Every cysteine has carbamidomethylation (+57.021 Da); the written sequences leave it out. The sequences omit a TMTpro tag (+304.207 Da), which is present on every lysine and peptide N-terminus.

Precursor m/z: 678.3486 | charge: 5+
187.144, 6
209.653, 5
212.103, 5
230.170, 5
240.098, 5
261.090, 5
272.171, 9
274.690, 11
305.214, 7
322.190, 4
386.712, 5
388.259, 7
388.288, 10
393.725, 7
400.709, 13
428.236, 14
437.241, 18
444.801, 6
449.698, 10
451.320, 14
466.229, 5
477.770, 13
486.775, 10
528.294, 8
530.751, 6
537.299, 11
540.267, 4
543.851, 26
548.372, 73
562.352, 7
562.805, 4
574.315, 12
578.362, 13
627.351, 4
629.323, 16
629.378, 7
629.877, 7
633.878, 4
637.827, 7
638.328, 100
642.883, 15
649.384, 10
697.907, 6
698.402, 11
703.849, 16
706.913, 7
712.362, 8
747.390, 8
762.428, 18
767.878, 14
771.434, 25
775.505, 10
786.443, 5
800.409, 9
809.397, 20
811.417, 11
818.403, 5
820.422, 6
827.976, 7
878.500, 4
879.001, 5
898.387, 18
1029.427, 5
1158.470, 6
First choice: SGISHSVTSDMQTIEQES[+79.9663]PTLAKPR (confidence 98%)
Calculated mass: 3386.7038 Da
Precursor error: +0.8 ppm
Matched intensity: 59%
Bonds covered: 16 of 24
From protein: ADP-ribosylation factor GTPase-activating protein 3 (Arfgap3, Q9D8S3)
Protein positions: 314-338
Taxon: Mus musculus
Neutral mass: 3386.707 Da
Order not shown by the fragments: S1-I3, S9-D10, E15-E17, P19-T20, A22-K23, P24-R25
Annotation: y2 (272.171); cleaved tag (305.214); y4++ (388.259); b5++ (393.725); b6-H2O++ (428.236); b6++ (437.241); y5++ (444.801); b7-H2O++ (477.770); b7++ (486.775); b8-H2O++ (528.294); b8++ (537.299); y7++ (543.851); b3 (562.352); y8-H3PO4++ (578.362); y8++ (627.351); b10-H2O++ (629.323); b10++ (638.328); y9-H3PO4++ (642.883); b4 (649.384); b11++ (703.849); y10-H3PO4++ (706.913); y10-NH3++ (747.390); b12++ (767.878); y11-H3PO4++ (771.434); y4 (775.505); b5 (786.443); b13-H2O++ (809.397); y11-H2O++ (811.417); b13++ (818.403); y11++ (820.422); y12-H3PO4++ (827.976); y13-H3PO4++ (878.500); y13-H3PO4++ M+1 (879.001)

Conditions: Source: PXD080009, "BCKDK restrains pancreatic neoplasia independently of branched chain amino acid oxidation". Sampled organism(s): Mus musculus. The enzyme used for digestion was trypsin. Instrument: Orbitrap Fusion Lumos; fragmentation: HCD.